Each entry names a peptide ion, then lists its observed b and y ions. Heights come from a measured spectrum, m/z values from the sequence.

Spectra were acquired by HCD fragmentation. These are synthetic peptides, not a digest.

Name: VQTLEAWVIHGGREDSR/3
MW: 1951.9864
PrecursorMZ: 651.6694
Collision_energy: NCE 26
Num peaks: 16
228.134 26 b2+
262.151 16 y2+
329.182 9 b3+
377.178 1 y3+
388.686 1 y7++
513.757 2 y9++
563.292 5 y10++
642.346 3 b6+
646.343 14 b12++
656.331 9 y11++
691.850 16 y12++
756.371 23 y13++
812.913 19 y14++
846.429 3 b15++
863.437 100 y15++
927.466 3 y16++

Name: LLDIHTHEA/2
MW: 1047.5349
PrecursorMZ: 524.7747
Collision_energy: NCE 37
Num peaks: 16
219.098 6 y2+
227.175 48 b2+
297.635 23 y5++
342.202 59 b3+
354.177 20 y6++
356.156 100 y3+
411.691 17 y7++
457.204 61 y4+
468.233 35 y8++
480.251 5 b8++
592.345 4 b5+
594.263 67 y5+
693.393 8 b6+
707.347 30 y6+
822.374 88 y7+
935.458 24 y8+

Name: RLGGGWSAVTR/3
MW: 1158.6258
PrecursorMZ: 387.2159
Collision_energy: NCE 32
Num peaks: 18
175.119 62 y1+
188.121 3 y3++
223.640 1 y4++
267.156 1 y5++
270.192 4 b2+
276.167 52 y2+
314.172 2 b6++
327.214 4 b3+
357.688 1 b7++
375.235 100 y3+
384.235 19 b4+
441.257 97 b5+
446.272 80 y4+
533.304 84 y5+
627.336 17 b6+
714.368 8 b7+
719.383 1 y6+
785.405 4 b8+

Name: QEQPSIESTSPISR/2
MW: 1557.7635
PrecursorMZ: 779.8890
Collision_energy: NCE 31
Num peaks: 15
175.119 5 y1+
258.108 21 b2+
262.151 4 y2+
386.167 19 b3+
472.288 13 y4+
559.320 9 y5+
587.309 13 y11++
651.338 1 y12++
660.367 7 y6+
747.400 32 y7+
876.442 41 y8+
989.526 10 y9+
1076.558 17 y10+
1173.611 100 y11+
1301.670 10 y12+

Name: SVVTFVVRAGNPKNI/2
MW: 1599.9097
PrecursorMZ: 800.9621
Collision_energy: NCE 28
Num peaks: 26
187.108 58 b2+
246.145 15 y2+
286.176 27 b3+
387.224 19 b4+
471.293 53 y4+
534.292 9 b5+
585.336 10 y5+
607.854 6 y11++
633.361 11 b6+
642.357 12 y6+
658.378 31 y12++
707.912 45 y13++
713.394 12 y7+
735.415 72 b14++
757.446 5 y14++
869.495 20 y8+
888.530 20 b8+
959.567 7 b9+
968.564 25 y9+
1016.589 12 b10+
1067.632 27 y10+
1130.632 100 b11+
1214.700 24 y11+
1315.748 27 y12+
1355.779 13 b13+
1414.817 6 y13+

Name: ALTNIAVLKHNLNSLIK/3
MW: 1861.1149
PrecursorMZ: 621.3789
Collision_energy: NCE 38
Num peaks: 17
147.113 100 y1+
185.128 53 b2+
260.197 40 y2+
400.219 22 b4+
469.775 15 y8++
533.822 13 y9++
574.356 8 y5+
590.364 15 y10++
639.898 10 y11++
675.417 27 y12++
731.959 11 y13++
745.428 8 b14++
801.483 18 y7+
839.504 12 y15++
938.542 48 y8+
1066.637 15 y9+
1179.721 10 y10+

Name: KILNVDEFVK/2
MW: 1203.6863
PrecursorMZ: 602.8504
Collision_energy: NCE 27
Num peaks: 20
147.113 16 y1+
242.186 11 b2+
246.181 7 y2+
355.270 6 b3+
393.250 7 y3+
406.729 1 b7++
469.313 1 b4+
482.261 1 y8++
522.292 13 y4+
538.803 1 y9++
568.382 3 b5+
637.319 10 y5+
683.409 9 b6+
736.388 10 y6+
812.451 10 b7+
850.430 30 y7+
959.520 18 b8+
963.515 100 y8+
1058.588 18 b9+
1076.599 40 y9+